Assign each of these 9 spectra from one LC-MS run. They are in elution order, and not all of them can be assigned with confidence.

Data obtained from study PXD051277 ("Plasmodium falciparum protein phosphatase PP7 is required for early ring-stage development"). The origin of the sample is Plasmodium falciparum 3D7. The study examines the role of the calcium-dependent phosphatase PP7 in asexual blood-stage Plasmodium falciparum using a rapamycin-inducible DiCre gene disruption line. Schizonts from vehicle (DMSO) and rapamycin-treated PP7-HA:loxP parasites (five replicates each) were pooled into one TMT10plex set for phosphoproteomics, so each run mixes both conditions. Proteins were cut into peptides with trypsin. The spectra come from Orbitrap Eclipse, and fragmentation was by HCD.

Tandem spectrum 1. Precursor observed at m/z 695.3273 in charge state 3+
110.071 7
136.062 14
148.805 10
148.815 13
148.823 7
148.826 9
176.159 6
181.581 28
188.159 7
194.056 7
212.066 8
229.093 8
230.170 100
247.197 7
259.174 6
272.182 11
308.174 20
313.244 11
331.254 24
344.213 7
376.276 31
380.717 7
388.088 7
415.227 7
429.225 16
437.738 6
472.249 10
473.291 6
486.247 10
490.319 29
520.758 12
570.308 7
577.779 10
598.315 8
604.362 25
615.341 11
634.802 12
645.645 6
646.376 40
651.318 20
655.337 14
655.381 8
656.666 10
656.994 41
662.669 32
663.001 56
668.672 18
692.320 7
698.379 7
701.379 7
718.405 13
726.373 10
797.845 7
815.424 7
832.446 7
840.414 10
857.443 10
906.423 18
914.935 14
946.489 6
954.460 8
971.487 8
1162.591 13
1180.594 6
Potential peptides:
#1 [TMT6plex]-NRDGANNS[Phospho]NNNNNK[TMT6plex] (prob. 0.99)
Calculated monoisotopic mass: 2082.9598 Da | Mass error: +0.1 ppm | Source protein: Guanylate cyclase alpha (GCalpha, Q8IHY1) | Residues: 871-884 | Order taken from the database: R2-D3, G4-N6
Peak labels: 230.170 -> intact tag, 308.174 -> b3++, 344.213 -> b1+, 376.276 -> y1+, 429.225 -> b6++, 473.291 -> y2-NH3+, 486.247 -> b7++, 490.319 -> y2+, 520.758 -> b8-H3PO4++, 577.779 -> b9-H3PO4++, 598.315 -> b3-NH3+, 604.362 -> y3+, 615.341 -> b3+, 634.802 -> b10-H3PO4++, 655.337 -> b4-NH3+, 662.669 -> parent-H3PO4+++, 663.001 -> parent-H3PO4+++ M+1, 701.379 -> y4-NH3+, 718.405 -> y4+, 726.373 -> b5-NH3+, 815.424 -> y5-NH3+, 832.446 -> y5+, 840.414 -> b6-NH3+, 857.443 -> b6+, 946.489 -> y6+, 954.460 -> b7-NH3+, 971.487 -> b7+

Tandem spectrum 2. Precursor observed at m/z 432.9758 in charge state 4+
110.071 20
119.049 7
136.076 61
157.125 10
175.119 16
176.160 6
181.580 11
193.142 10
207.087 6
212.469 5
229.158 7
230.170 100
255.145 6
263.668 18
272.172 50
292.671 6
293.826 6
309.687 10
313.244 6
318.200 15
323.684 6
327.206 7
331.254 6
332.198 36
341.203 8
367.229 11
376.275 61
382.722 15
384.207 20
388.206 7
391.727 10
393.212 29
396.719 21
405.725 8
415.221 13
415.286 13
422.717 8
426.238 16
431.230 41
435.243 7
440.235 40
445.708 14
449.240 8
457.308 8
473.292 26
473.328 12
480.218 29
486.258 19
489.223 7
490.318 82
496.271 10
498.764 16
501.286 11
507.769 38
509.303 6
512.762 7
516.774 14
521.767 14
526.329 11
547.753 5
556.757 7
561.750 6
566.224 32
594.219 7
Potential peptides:
#1 [TMT6plex]-ARS[Phospho]HESYVNK[TMT6plex] (prob. 0.99)
Calculated monoisotopic mass: 1727.8762 Da | Mass error: -1.2 ppm | Source protein: Sodium/hydrogen exchanger (PF3D7_1303500, Q8IET0) | Residues: 1642-1651 | Order taken from the database: A1-R2, S3-E5, Y7-V8
Peak labels: 110.071 -> Imm-H, 136.076 -> Imm-Y, 229.158 -> b2++, 230.170 -> intact tag, 263.668 -> b3-H3PO4++, 332.198 -> b4-H3PO4++, 376.275 -> y1+, 396.719 -> b5-H3PO4++, 440.235 -> b6-H3PO4++, 445.708 -> b5++, 457.308 -> b2+, 473.292 -> y2-NH3+, 480.218 -> b6-H2O++, 489.223 -> b6++, 490.318 -> y2+, 521.767 -> b7-H3PO4++, 526.329 -> b3-H3PO4+, 561.750 -> b7-H2O++

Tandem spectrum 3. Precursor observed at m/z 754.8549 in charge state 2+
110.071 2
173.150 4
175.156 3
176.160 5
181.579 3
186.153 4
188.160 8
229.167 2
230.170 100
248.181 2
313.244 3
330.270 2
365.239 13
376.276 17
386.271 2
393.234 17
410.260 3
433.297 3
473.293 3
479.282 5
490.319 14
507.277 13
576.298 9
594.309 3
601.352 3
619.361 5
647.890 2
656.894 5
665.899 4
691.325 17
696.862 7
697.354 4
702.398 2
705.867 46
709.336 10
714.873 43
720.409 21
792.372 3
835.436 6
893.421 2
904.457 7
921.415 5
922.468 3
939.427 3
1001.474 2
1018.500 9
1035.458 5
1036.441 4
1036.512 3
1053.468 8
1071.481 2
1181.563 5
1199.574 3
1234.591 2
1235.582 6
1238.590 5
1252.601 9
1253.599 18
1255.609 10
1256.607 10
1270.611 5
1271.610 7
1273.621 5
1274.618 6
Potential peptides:
#1 [TMT6plex]-YNS[Phospho]DTENK[TMT6plex] (prob. 0.95)
Calculated monoisotopic mass: 1507.6961 Da | Mass error: -0.6 ppm | Source protein: Tetratricopeptide repeat protein, putative (PF3D7_0921600, Q8I2T7) | Residues: 127-134 | Order taken from the database: none
Peak labels: 230.170 -> intact tag, 365.239 -> a1+, 376.276 -> y1+, 393.234 -> b1+, 473.293 -> y2-NH3+, 479.282 -> a2+, 490.319 -> y2+, 507.277 -> b2+, 576.298 -> b3-H3PO4+, 601.352 -> y3-H2O+, 619.361 -> y3+, 691.325 -> b4-H3PO4+, 702.398 -> y4-H2O+, 705.867 -> parent-H3PO4++, 720.409 -> y4+, 792.372 -> b5-H3PO4+, 835.436 -> y5+, 904.457 -> y6-H3PO4+, 921.415 -> b6-H3PO4+, 1018.500 -> y7-H3PO4+, 1035.458 -> b7-H3PO4+

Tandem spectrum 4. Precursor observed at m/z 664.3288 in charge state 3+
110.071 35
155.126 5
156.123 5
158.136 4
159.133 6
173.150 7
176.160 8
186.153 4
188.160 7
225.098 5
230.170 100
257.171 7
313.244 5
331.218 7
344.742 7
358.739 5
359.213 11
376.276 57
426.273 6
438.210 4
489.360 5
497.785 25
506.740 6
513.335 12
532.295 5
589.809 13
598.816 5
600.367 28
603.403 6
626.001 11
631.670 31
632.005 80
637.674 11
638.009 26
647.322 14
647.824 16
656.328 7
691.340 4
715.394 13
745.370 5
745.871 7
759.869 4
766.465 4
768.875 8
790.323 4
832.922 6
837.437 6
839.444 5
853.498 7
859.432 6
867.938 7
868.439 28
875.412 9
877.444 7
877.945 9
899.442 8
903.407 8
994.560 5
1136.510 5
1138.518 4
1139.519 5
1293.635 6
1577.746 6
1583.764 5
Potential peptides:
#1 [TMT6plex]-EK[TMT6plex]YDS[Phospho]DDSHK[TMT6plex] (prob. 0.99)
Calculated monoisotopic mass: 1989.9653 Da | Mass error: -0.4 ppm | Source protein: Basal complex protein BCP1 (PF3D7_1436200, Q8ILA2) | Residues: 205-214 | Order taken from the database: Y3-D4, S5-D6
Peak labels: 110.071 -> Imm-H, 230.170 -> intact tag, 257.171 -> y2++, 331.218 -> a1+, 358.739 -> b2++, 359.213 -> b1+, 376.276 -> y1+, 497.785 -> b4++, 513.335 -> y2+, 532.295 -> b5-H3PO4++, 589.809 -> b6-H3PO4++, 600.367 -> y3+, 631.670 -> parent-H3PO4+++, 647.322 -> b7-H3PO4++, 647.824 -> b7-H3PO4++ M+1, 715.394 -> y4+, 899.442 -> y6-H3PO4+, 994.560 -> b4+, 1293.635 -> b7-H3PO4+

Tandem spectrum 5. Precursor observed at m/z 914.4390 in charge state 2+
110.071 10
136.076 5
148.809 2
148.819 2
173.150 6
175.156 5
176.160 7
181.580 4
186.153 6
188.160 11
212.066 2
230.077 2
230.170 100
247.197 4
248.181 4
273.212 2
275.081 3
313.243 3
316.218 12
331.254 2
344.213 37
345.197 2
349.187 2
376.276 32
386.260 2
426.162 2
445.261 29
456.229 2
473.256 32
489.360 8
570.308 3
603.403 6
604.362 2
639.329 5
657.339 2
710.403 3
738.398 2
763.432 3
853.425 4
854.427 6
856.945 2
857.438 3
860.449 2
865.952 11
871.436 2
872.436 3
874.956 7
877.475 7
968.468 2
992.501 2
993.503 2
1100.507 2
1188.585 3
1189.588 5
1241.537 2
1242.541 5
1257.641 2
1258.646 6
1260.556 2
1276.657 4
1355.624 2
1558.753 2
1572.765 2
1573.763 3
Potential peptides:
#1 [TMT6plex]-NEPS[Phospho]VDNC[Carbamidomethyl]NIK[TMT6plex] (prob. 0.99)
Calculated monoisotopic mass: 1826.8640 Da | Mass error: -0.3 ppm | Source protein: Protein phosphatase PPM4, putative (PF3D7_1249300, Q8I4U1) | Residues: 262-272 | Order taken from the database: S4-V5
Peak labels: 230.077 -> int. DN, 230.170 -> intact tag, 275.081 -> int. NC[Carbamidomethyl], 316.218 -> a1+, 344.213 -> b1+, 376.276 -> y1+, 445.261 -> a2+, 456.229 -> b2-NH3+, 473.256 -> b2+, 489.360 -> y2+, 570.308 -> b3+, 603.403 -> y3+, 639.329 -> b4-H3PO4+, 738.398 -> b5-H3PO4+, 763.432 -> y4+, 853.425 -> b6-H3PO4+, 860.449 -> y5-NH3+, 877.475 -> y5+, 992.501 -> y6+, 993.503 -> y6+ M+1, 1241.537 -> b9-H3PO4+, 1257.641 -> y9-H3PO4+, 1355.624 -> y9+

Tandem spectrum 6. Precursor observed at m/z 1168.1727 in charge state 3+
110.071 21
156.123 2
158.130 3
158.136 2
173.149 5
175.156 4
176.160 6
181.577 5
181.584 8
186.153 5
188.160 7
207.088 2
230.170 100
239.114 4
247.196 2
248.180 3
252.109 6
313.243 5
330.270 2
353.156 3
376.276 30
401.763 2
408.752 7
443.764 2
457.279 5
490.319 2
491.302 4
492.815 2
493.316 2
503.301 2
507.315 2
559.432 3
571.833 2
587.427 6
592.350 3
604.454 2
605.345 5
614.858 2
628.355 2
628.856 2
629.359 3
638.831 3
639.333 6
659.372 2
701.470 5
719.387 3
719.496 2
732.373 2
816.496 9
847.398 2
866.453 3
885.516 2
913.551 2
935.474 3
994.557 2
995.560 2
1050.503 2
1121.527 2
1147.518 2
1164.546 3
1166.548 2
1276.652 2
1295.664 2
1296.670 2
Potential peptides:
#1 [TMT6plex]-K[TMT6plex]NDS[Phospho]FEDANDDTHNVNDS[Phospho]FNNDK[TMT6plex] (prob. 0.95)
Calculated monoisotopic mass: 3501.4968 Da | Mass error: -0.1 ppm | Source protein: Guanylate cyclase alpha (GCalpha, Q8IHY1) | Residues: 3195-3217 | Order taken from the database: S4-S18
Peak labels: 110.071 -> Imm-H, 230.170 -> intact tag, 353.156 -> int. THN, 376.276 -> y1+, 408.752 -> b3++, 491.302 -> y2+, 559.432 -> a1+, 587.427 -> b1+, 605.345 -> y3+, 638.831 -> b7-H3PO4++, 701.470 -> b2+, 719.387 -> y4+, 816.496 -> b3+, 866.453 -> y5+, 885.516 -> b4-H3PO4+, 935.474 -> y6-H3PO4+, 1050.503 -> y7-H3PO4+, 1164.546 -> y8-H3PO4+, 1276.652 -> b7-H3PO4+

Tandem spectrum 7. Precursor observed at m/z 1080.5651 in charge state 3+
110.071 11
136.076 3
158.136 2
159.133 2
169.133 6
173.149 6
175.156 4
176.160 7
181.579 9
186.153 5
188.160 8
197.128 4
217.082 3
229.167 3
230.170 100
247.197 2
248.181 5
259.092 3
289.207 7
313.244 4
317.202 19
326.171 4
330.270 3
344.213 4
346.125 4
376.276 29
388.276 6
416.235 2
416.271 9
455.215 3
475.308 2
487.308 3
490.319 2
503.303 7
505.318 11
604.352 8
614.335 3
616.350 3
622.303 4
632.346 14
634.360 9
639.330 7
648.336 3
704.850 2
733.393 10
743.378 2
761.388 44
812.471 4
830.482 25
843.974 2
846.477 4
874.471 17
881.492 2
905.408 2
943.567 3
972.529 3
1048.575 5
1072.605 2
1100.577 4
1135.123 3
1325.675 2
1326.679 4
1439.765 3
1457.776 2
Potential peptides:
#1 [TMT6plex]-SVSEEIPVEEK[TMT6plex]SVS[Phospho]EEIPVEEK[TMT6plex] (prob. 0.50)
#2 [TMT6plex]-SVSEEIPVEEK[TMT6plex]S[Phospho]VSEEIPVEEK[TMT6plex] (prob. 0.45)
The doubt is over which residue is modified.
Source protein: Antigen 332, DBL-like protein (PF3D7_1149000, Q8IHN4)
Peak labels under the best match: 169.133 -> int. PV-CO, 197.128 -> int. PV, 217.082 -> int. SE, 230.170 -> intact tag, 259.092 -> int. EE, 289.207 -> a1+, 317.202 -> b1+, 326.171 -> int. PVE, 346.125 -> int. SEE, 376.276 -> y1+, 388.276 -> a2+, 416.271 -> b2+, 455.215 -> int. PVEE, 475.308 -> a3+, 487.308 -> y2-H2O+, 503.303 -> b3+, 505.318 -> y2+, 604.352 -> a4+, 614.335 -> b4-H2O+, 616.350 -> y3-H2O+, 632.346 -> b4+, 634.360 -> y3+, 733.393 -> a5+, 743.378 -> b5-H2O+, 761.388 -> b5+, 812.471 -> y5-H2O+, 830.482 -> y5+, 846.477 -> a6+, 874.471 -> b6+, 943.567 -> y6+, 1072.605 -> y7+

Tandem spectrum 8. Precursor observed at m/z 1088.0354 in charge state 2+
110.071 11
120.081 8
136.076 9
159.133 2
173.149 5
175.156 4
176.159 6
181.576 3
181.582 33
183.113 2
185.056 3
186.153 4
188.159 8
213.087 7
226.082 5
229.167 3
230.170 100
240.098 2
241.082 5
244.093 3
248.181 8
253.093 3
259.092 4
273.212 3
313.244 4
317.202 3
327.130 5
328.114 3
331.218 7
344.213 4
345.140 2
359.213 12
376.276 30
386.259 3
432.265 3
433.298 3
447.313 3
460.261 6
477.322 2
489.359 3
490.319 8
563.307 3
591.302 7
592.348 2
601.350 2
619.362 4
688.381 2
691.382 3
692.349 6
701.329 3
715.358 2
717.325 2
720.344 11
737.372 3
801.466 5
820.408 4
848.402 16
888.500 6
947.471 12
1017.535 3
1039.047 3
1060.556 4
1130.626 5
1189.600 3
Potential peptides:
#1 [TMT6plex]-ETMEQVIESLS[Phospho]EGGK[TMT6plex] (prob. 0.95)
Calculated monoisotopic mass: 2174.0584 Da | Mass error: -1.0 ppm | Source protein: DNA repair protein rhp16, putative (PF3D7_1250800, Q8I4S6) | Residues: 670-684 | Order taken from the database: S9-S11
Peak labels: 226.082 -> int. EGG-H2O, 230.170 -> intact tag, 244.093 -> int. EGG, 331.218 -> a1+, 359.213 -> b1+, 376.276 -> y1+, 432.265 -> a2+, 433.298 -> y2+, 460.261 -> b2+, 490.319 -> y3+, 563.307 -> a3+, 591.302 -> b3+, 601.350 -> y4-H2O+, 619.362 -> y4+, 688.381 -> y5-H3PO4+, 692.349 -> a4+, 720.344 -> b4+, 801.466 -> y6-H3PO4+, 820.408 -> a5+, 848.402 -> b5+, 888.500 -> y7-H3PO4+, 947.471 -> b6+, 1017.535 -> y8-H3PO4+, 1039.047 -> parent-H3PO4++, 1060.556 -> b7+, 1130.626 -> y9-H3PO4+, 1189.600 -> b8+

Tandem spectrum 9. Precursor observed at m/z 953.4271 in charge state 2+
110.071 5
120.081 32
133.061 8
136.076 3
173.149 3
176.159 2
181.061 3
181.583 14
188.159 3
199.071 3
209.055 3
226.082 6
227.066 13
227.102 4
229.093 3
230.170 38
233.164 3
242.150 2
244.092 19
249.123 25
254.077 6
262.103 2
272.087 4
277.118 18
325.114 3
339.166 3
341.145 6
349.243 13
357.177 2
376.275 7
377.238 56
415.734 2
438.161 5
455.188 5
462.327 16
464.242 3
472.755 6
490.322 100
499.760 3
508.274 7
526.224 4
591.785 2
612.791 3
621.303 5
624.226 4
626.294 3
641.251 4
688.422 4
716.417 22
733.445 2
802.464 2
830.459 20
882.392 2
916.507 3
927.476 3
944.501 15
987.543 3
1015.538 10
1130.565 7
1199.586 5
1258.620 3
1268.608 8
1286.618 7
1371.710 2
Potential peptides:
#1 [TMT6plex]-FIPENNADS[Phospho]SIFEN (prob. 0.65)
#2 [TMT6plex]-FIPENNADSS[Phospho]IFEN (prob. 0.30)
The doubt is over which residue is modified.
Source protein: U6 snRNA-associated Sm-like protein LSm1 (LSM1, Q8IIB9) | Residues: 134-147
Peak labels under the best match: 120.081 -> Imm-F, 133.061 -> y1+, 227.102 -> int. PE, 229.093 -> int. NN, 230.170 -> intact tag, 244.092 -> y2-H2O+, 249.123 -> int. FE-CO, 262.103 -> y2+, 277.118 -> int. FE, 341.145 -> int. PEN, 349.243 -> a1+, 377.238 -> b1+, 455.188 -> int. PENN, 462.327 -> a2+, 490.322 -> b2+, 526.224 -> int. PENNA, 641.251 -> int. PENNAD, 688.422 -> a4+, 716.417 -> b4+, 802.464 -> a5+, 830.459 -> b5+, 916.507 -> a6+, 927.476 -> b6-NH3+, 944.501 -> b6+, 987.543 -> a7+, 1015.538 -> b7+, 1130.565 -> b8+, 1199.586 -> b9-H3PO4+, 1286.618 -> b10-H3PO4+